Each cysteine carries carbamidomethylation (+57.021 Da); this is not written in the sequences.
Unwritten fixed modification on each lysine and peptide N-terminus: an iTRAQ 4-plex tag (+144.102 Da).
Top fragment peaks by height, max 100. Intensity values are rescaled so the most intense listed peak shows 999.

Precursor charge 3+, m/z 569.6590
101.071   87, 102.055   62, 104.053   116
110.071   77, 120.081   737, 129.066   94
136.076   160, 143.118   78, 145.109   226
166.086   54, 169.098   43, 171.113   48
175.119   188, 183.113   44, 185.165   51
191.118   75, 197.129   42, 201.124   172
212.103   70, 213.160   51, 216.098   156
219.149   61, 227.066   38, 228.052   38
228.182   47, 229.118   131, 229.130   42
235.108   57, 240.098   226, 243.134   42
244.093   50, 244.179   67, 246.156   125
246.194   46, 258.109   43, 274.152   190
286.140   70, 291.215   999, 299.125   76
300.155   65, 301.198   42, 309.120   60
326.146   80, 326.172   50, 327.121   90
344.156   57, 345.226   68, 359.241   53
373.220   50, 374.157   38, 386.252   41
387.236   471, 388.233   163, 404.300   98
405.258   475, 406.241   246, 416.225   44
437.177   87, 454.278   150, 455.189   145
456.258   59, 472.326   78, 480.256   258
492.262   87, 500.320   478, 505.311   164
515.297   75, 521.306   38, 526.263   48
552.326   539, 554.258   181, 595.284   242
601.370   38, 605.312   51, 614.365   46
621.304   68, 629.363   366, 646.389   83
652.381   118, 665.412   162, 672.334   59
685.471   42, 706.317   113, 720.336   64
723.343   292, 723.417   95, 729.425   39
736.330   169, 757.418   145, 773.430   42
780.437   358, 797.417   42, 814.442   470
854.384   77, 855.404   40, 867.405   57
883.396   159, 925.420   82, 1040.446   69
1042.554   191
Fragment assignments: {"291.215": "y1", "405.258": "y2", "552.326": "y3", "665.412": "y4", "780.437": "y5", "274.152": "b1", "387.236": "b2", "500.320": "b3", "629.363": "b4", "757.418": "b5", "814.442": "b6", "1042.554": "b8", "388.233": "y2-NH3", "797.417": "b6-NH3", "246.156": "a1", "359.241": "a2", "472.326": "a3", "601.370": "a4", "729.425": "a5", "143.118": "internal-GI-CO", "171.113": "internal-GI", "201.124": "internal-ID-CO", "229.118": "internal-ID", "240.098": "internal-EQ-H2O", "243.134": "internal-IE", "258.109": "internal-EQ", "286.140": "internal-GID", "101.071": "immonium Q", "102.055": "immonium E", "120.081": "immonium F", "145.109": "whole tag"}
First choice: EIIEQGIDLFNK, near certain
Calculated mass: 1705.9494 Da
Precursor mass error: +3.4 ppm
Matched intensity: 55%
Bond coverage: 11 of 11
Taxon: Mus musculus
Order taken from the database: none

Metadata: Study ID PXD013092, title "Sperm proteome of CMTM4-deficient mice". This sample is of Mus musculus origin. The sample: material: sperm; itraq mix: Cmtm4 knockout and wild type. Peptides were generated by digestion with trypsin. Instrument = Q Exactive.